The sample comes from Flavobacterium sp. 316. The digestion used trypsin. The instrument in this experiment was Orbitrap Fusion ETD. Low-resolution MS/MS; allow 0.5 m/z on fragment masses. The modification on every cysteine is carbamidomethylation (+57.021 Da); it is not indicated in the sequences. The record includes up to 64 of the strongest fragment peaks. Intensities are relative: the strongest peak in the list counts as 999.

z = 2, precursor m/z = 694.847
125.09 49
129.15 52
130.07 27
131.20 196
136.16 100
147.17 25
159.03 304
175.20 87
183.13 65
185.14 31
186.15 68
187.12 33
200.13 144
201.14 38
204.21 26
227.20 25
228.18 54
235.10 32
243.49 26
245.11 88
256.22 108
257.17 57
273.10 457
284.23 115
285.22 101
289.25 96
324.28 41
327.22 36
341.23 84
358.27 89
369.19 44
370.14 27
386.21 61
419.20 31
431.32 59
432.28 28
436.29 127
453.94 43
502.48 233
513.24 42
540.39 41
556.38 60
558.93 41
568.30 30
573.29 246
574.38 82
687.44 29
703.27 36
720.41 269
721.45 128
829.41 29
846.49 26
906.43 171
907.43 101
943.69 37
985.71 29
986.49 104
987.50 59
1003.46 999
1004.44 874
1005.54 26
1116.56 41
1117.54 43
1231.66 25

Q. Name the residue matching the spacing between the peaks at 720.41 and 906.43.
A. Peak-to-peak difference 186.02; matches tryptophan (W), residue mass 186.08.

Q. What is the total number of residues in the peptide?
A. It has 11 residues.

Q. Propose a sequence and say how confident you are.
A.
#1 SANLPWFHFNR (confidence 99%)

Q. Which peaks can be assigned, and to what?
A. a2 131.20, y1 175.20, a3 245.11, b3-NH3 256.22, b3 273.10, y2 289.25, a4 358.27, b4-NH3 369.19, b4 386.21, y3-NH3 419.20, y3 436.29, y7++ 502.48, y8++ 558.93, y4 573.29, y4 iso1 574.38, y5-NH3 703.27, y5 720.41, y5 iso1 721.45, y6 906.43, y6 iso1 907.43, y7-NH3 986.49, y7-NH3 iso1 987.50, y7 1003.46, y8 1116.56

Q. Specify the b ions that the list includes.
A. b3 and b4.

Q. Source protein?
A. SusD family protein (BB050_03292, A0AAC9GKM1, Flavobacterium anhuiense), residues 375 to 385 (shared; other genes: 2).